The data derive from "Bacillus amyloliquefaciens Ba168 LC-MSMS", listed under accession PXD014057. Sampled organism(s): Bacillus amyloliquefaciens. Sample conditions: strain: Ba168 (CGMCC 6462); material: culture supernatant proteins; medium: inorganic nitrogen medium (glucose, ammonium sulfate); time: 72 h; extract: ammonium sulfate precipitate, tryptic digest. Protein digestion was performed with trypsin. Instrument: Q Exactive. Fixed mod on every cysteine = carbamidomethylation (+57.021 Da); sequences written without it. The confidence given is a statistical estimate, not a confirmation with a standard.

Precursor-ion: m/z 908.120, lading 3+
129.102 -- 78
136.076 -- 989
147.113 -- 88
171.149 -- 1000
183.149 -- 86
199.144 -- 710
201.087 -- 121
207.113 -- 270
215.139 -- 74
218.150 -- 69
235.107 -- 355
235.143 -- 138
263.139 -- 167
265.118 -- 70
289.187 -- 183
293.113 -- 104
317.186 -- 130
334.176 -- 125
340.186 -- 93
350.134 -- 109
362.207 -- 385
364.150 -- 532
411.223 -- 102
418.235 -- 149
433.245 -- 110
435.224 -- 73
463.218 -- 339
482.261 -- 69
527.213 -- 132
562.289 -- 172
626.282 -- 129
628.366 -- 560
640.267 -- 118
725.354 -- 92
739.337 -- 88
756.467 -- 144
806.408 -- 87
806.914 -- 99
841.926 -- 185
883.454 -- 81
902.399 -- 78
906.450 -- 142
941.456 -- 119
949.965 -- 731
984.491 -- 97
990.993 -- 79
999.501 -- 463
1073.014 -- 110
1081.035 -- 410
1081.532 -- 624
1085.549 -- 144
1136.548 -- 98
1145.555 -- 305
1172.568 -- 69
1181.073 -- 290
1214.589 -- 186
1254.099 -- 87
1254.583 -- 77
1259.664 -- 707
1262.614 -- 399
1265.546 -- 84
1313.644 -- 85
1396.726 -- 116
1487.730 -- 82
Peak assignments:
147.113	y(1) +K
218.150	y(2) +A
289.187	y(3) +A
418.235	y(4) +E
628.366	y(6) +PI
756.467	y(7) +K
1259.664	y(11)
1396.726	y(12) +H
806.408	y(14)(2+) +TN
841.926	y(15)(2+) +A
906.450	y(16)(2+) +E
949.965	y(17)(2+) +S
999.501	y(18)(2+) +V
1081.035	y(19)(2+) +Y
1145.555	y(20)(2+) +E
1181.073	y(21)(2+) +A
1262.614	y(22)(2+) +Y
199.144	b(2) +VV
362.207	b(3) +Y
433.245	b(4) +A
562.289	b(5) +E
725.354	b(6) +Y
129.102	y(1)-H2O
941.456	y(17)-NH3(2+)
990.993	y(18)-NH3(2+)
1136.548	y(20)-H2O(2+)
1172.568	y(21)-NH3(2+)
1254.099	y(22)-NH3(2+)
171.149	a(2)
201.087	internal AE
207.113	internal YA-CO
235.107	internal YA
235.143	internal VY-CO
263.139	internal VY
265.118	internal EY-CO
293.113	internal EY
334.176	internal VYA
340.186	internal PIE
364.150	internal YAE
411.223	internal PIEA
463.218	internal VYAE
482.261	internal PIEAA
527.213	internal YAEY
136.076	immonium Y
806.914	y(14)(2+)+i
1081.532	y(19)(2+)+i
Candidate peptides: {"VVYAEYVSEATNHPNYEKPIEAAK": "high"}
Formula: C123H184N30O40 | Matched intensity: 87% | Backbone bonds with an ion: 17 of 23 | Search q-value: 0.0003 | Species: Bacillus amyloliquefaciens | Order not shown by the fragments: T11-N12, P14-E17, P19-I20
Probable second peptide in the scan: LTISSVETTTSGQYTVK [z=2] - b(2) 215.139, y(8) 883.454, y(10) 1085.549, y(11) 1214.589, y(14) 1487.730